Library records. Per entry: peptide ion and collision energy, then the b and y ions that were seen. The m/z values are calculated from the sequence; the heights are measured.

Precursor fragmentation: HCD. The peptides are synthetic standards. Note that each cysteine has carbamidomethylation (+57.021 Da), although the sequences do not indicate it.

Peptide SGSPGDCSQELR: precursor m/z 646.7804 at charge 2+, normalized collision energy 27
'145.061' '10' "b2"
'175.119' '10' "y1"
'232.093' '40' "b3"
'288.203' '30' "y2"
'417.246' '10' "y3"
'531.238' '999' "y9^2"
'574.754' '130' "y10^2"
'632.336' '30' "y5"
'792.367' '40' "y6"
'907.394' '30' "y7"
'964.415' '50' "y8"
'1061.468' '80' "y9"

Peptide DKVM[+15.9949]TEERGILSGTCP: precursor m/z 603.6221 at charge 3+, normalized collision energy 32
'116.071' '999' "y1"
'276.101' '100' "y2"
'588.290' '100' "b10^2"
'644.832' '200' "b11^2"
'688.348' '100' "b12^2"
'716.859' '100' "b13^2"
'767.383' '200' "b14^2"

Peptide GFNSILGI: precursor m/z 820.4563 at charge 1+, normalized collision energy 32
'205.097' '389' "b2"
'302.207' '130' "y3"
'319.140' '518' "b3"
'406.172' '999' "b4"
'519.256' '351' "b5"
'632.340' '92' "b6"

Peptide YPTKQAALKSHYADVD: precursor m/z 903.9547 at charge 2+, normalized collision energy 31
'261.123' '230' "b2"
'362.171' '180' "b3"
'490.266' '200' "b4"
'613.338' '150' "b11^2"
'618.325' '140' "b5"
'689.362' '190' "b6"
'694.870' '290' "b12^2"
'719.299' '120' "y6"
'723.373' '100' "y13^2"
'730.388' '380' "b13^2"
'760.399' '190' "b7"
'773.897' '110' "y14^2"
'787.902' '879' "b14^2"
'806.332' '220' "y7"
'822.423' '380' "y15^2"
'837.436' '999' "b15^2"
'873.483' '270' "b8"
'934.427' '190' "y8"
'1001.578' '130' "b9"
'1047.510' '160' "y9"
'1118.548' '160' "y10"
'1189.585' '250' "y11"
'1225.669' '80' "b11"
'1317.643' '140' "y12"
'1546.786' '80' "y14"

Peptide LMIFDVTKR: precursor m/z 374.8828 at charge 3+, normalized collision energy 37
'175.119' '869' "y1"
'245.132' '180' "b2"
'252.169' '30' "y4^2"
'303.214' '160' "y2"
'309.682' '30' "y5^2"
'358.216' '20' "b3"
'383.216' '70' "y6^2"
'404.262' '400' "y3"
'503.330' '999' "y4"
'618.357' '899' "y5"
'765.425' '979' "y6"
'878.509' '90' "y7"

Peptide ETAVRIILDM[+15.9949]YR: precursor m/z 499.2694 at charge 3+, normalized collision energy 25
'175.119' '20' "y1"
'231.098' '30' "b2"
'243.112' '20' "y3^2"
'300.626' '50' "y4^2"
'338.182' '50' "y2"
'357.168' '140' "y5^2"
'413.710' '20' "y6^2"
'485.218' '120' "y3"
'548.303' '330' "y8^2"
'597.837' '210' "y9^2"
'600.245' '589' "y4"
'633.355' '579' "y10^2"
'670.388' '20' "b6"
'683.879' '110' "y11^2"
'713.329' '999' "y5"
'783.472' '10' "b7"
'826.413' '80' "y6"
'939.497' '20' "y7"

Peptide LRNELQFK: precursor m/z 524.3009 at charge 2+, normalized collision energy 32
'147.113' '523' "y1"
'270.192' '48' "b2"
'294.181' '571' "y2"
'313.685' '48' "b5^2"
'377.714' '95' "b6^2"
'422.240' '48' "y3"
'513.278' '380' "b4"
'535.324' '95' "y4"
'626.362' '476' "b5"
'754.421' '999' "b6"
'778.409' '95' "y6"
'901.489' '285' "b7"

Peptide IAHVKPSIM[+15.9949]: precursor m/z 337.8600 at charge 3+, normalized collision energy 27
'166.053' '999' "y1"
'185.128' '125' "b2"
'275.179' '42' "b5^2"
'279.137' '83' "y2"
'322.187' '500' "b3"
'367.221' '125' "b7^2"
'414.226' '250' "y7^2"
'421.256' '250' "b4"
'423.763' '125' "b8^2"
'449.744' '375' "y8^2"
'463.222' '208' "y4"
'549.351' '83' "b5"
'591.317' '125' "y5"
'690.385' '250' "y6"
'733.436' '208' "b7"

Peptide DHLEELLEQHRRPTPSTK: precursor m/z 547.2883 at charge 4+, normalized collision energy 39
'147.113' '210' "y1"
'248.160' '50' "y2"
'253.093' '999' "b2"
'335.193' '20' "y3"
'366.177' '150' "b3"
'403.227' '20' "y10^3"
'432.245' '60' "y4"
'495.220' '40' "b4"
'521.630' '10' "y13^3"
'540.307' '10' "y9^2"
'604.336' '40' "y10^2"
'607.659' '10' "y15^3"
'624.262' '60' "b5"
'630.346' '40' "y6"
'645.353' '30' "y16^3"
'646.998' '20' "b16^3"
'668.858' '60' "y11^2"
'680.680' '10' "b17^3"
'725.400' '100' "y12^2"
'737.346' '30' "b6"
'778.900' '20' "b12^2"
'781.942' '100' "y13^2"
'786.447' '20' "y7"
'846.463' '160' "y14^2"
'910.984' '130' "y15^2"

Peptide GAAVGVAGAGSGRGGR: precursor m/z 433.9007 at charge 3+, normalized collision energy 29
'129.066' '60' "b2"
'200.103' '170' "b3"
'299.171' '20' "b4"
'356.193' '20' "b5"
'387.702' '110' "y9^2"
'423.220' '250' "y10^2"
'472.755' '110' "y11^2"
'501.265' '999' "y12^2"
'550.800' '200' "y13^2"
'586.318' '90' "y14^2"